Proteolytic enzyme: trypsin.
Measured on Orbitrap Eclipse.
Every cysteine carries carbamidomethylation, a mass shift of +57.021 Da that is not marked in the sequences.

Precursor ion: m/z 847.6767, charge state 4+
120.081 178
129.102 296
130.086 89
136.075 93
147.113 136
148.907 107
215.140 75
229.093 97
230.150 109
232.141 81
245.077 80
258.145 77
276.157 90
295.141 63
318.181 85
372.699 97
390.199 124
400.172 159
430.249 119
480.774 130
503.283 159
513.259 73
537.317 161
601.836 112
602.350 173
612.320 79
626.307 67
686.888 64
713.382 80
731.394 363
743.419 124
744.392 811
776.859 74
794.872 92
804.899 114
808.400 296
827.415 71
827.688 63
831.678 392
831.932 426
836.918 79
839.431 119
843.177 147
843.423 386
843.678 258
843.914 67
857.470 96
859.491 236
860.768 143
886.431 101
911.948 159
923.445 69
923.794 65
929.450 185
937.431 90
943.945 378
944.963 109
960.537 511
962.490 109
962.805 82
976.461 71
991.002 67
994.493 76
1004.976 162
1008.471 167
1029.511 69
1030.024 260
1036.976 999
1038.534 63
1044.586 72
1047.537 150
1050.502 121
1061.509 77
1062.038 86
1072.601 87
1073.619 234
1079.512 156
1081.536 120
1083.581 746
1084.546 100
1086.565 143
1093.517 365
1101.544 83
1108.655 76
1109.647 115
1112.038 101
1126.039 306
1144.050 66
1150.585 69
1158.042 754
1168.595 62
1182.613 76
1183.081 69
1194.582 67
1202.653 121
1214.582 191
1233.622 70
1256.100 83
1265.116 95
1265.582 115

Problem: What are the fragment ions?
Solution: b17^2+ 1036.976; b19^2+ 1158.042; y8 960.537; prec-CH4SO^4+ iso1 831.932; prec-CH4SO^4+ 831.678; prec-NH3^4+ 843.423; b15^2+ 943.945; b18^2+ 1093.517; y6 731.394; y1-H2O 129.102; b6 808.400; prec-NH3^4+ iso1 843.678; y7 859.491; y9 1073.619; b20^2+ 1214.582; b23^3+ 929.450; y5 602.350; b16^2+ 1008.471; y9^2+ 537.317; y4 503.283; prec-H2O^4+ 843.177; y22^3+ 860.768; y1 147.113; y8^2+ 480.774; y3 390.199; y10 1202.653; y7^2+ 430.249; b13^2+ 804.899; y10^2+ 601.836; internal TK 230.150; b14^2+ 886.431; b21^2+ 1265.116; imm. Y 136.075; y2 276.157; b7 937.431; y1-NH3 130.086; b21-H2O^2+ 1256.100; y6-H2O 713.382; internal DE 245.077; y2-H2O 258.145; internal IT 215.140; b8-H2O 976.461; b10-H2O 1233.622; b10^2+ 626.307; y12^2+ 686.888

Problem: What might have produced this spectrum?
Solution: RPIYYDEGTRPM[Oxidation]LYDEGLEITKEVLNEK - confident, 99%